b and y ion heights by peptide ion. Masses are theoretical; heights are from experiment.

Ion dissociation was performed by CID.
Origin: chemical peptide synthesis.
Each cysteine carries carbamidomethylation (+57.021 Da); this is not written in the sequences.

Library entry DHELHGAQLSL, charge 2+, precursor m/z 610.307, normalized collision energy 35
219.134: 6 (y2+)
253.093: 7 (b2+)
332.218: 4 (y3+)
345.154: 1 (b6++)
363.201: 1 (y7++)
380.672: 1 (b7++)
382.136: 4 (b3+)
444.702: 42 (b8++)
460.277: 3 (y4+)
484.264: 1 (y9++)
495.220: 5 (b4+)
501.244: 72 (b9++)
544.760: 100 (b10++)
552.793: 9 (y10++)
588.335: 2 (y6+)
632.279: 7 (b5+)
689.300: 2 (b6+)
725.394: 4 (y7+)
760.337: 9 (b7+)
838.478: 4 (y8+)
888.396: 20 (b8+)
967.521: 8 (y9+)
1001.480: 14 (b9+)
1088.512: 1 (b10+)

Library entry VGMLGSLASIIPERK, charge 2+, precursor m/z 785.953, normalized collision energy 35
288.138: 3 (b3+)
303.214: 11 (y2+)
401.222: 20 (b4+)
432.257: 3 (y3+)
457.277: 7 (y8++)
458.243: 11 (b5+)
529.309: 100 (y4+)
545.275: 8 (b6+)
557.335: 11 (y10++)
585.846: 23 (y11++)
642.388: 56 (y12++)
642.393: 56 (y5+)
658.359: 30 (b7+)
707.908: 19 (y13++)
712.900: 26 (b14++)
729.396: 38 (b8+)
736.419: 18 (y14++)
755.477: 96 (y6+)
816.428: 49 (b9+)
842.509: 47 (y7+)
913.547: 36 (y8+)
929.512: 12 (b10+)
1026.631: 13 (y9+)
1042.597: 17 (b11+)
1113.663: 11 (y10+)
1139.649: 3 (b12+)
1170.684: 25 (y11+)
1268.692: 5 (b13+)
1283.768: 6 (y12+)
1414.809: 3 (y13+)
1424.793: 13 (b14+)

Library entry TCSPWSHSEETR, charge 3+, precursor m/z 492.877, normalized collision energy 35
175.119: 1 (y1+)
203.108: 1 (y3++)
262.086: 19 (b2+)
276.167: 9 (y2+)
311.146: 1 (y5++)
349.118: 5 (b3+)
379.675: 3 (y6++)
405.209: 2 (y3+)
423.191: 4 (y7++)
428.674: 2 (b7++)
446.170: 1 (b4+)
472.190: 3 (b8++)
516.231: 6 (y8++)
534.252: 2 (y4+)
536.711: 1 (b9++)
601.233: 6 (b10++)
608.273: 100 (y10++)
621.284: 5 (y5+)
632.250: 1 (b5+)
651.756: 2 (b11++)
688.288: 10 (y11++)
719.282: 1 (b6+)
758.343: 2 (y6+)
845.375: 3 (y7+)
856.341: 1 (b7+)
943.373: 1 (b8+)
1031.454: 1 (y8+)
1072.415: 1 (b9+)
1128.507: 1 (y9+)
1201.458: 1 (b10+)

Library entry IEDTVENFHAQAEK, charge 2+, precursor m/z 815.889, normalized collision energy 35
243.134: 3 (b2+)
276.155: 2 (y2+)
347.193: 13 (y3+)
358.161: 8 (b3+)
459.209: 10 (b4+)
472.733: 1 (y8++)
475.251: 13 (y4+)
537.254: 5 (y9++)
543.249: 1 (b9++)
546.288: 42 (y5+)
558.277: 12 (b5+)
578.767: 1 (b10++)
586.788: 5 (y10++)
637.312: 44 (y11++)
642.796: 3 (b11++)
678.315: 2 (b12++)
683.347: 47 (y6+)
687.320: 8 (b6+)
694.826: 83 (y12++)
742.836: 4 (b13++)
759.347: 23 (y13++)
801.362: 6 (b7+)
830.416: 28 (y7+)
944.458: 57 (y8+)
948.431: 9 (b8+)
1073.501: 100 (y9+)
1085.490: 27 (b9+)
1156.527: 20 (b10+)
1172.569: 26 (y10+)
1273.617: 9 (y11+)
1284.585: 22 (b11+)
1355.623: 12 (b12+)
1388.644: 13 (y12+)
1484.665: 18 (b13+)
1517.687: 1 (y13+)